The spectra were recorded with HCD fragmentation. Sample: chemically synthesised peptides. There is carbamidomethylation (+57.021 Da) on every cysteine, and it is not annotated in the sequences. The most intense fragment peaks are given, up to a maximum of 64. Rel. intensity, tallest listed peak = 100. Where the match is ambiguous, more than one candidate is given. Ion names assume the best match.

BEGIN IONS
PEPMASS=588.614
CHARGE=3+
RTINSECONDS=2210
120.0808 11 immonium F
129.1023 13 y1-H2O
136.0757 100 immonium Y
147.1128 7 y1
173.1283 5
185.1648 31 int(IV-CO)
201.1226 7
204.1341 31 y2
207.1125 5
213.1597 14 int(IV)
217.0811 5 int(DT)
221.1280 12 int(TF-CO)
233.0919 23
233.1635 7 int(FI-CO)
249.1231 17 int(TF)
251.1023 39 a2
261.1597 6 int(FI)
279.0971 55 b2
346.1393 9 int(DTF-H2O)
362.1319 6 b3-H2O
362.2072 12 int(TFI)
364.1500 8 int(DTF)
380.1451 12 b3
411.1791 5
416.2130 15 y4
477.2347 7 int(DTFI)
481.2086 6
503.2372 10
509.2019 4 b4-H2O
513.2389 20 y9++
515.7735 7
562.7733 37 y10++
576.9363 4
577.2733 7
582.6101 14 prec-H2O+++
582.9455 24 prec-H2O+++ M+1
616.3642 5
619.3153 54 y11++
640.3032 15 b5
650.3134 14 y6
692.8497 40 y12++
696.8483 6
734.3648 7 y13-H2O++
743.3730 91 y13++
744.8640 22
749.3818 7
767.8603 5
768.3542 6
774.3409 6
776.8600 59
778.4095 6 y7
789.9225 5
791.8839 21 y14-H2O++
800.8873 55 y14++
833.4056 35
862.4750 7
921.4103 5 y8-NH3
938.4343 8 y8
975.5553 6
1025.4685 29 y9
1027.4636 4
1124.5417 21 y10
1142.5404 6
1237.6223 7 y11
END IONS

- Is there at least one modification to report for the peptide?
  Negative.

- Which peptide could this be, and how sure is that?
  YDTFIVSCKFSPDGK
Estimated probability: 0.99

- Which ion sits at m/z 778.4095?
  At m/z 778.4095: y7, corresponding to the last 7 residues (KFSPDGK), charge 1+.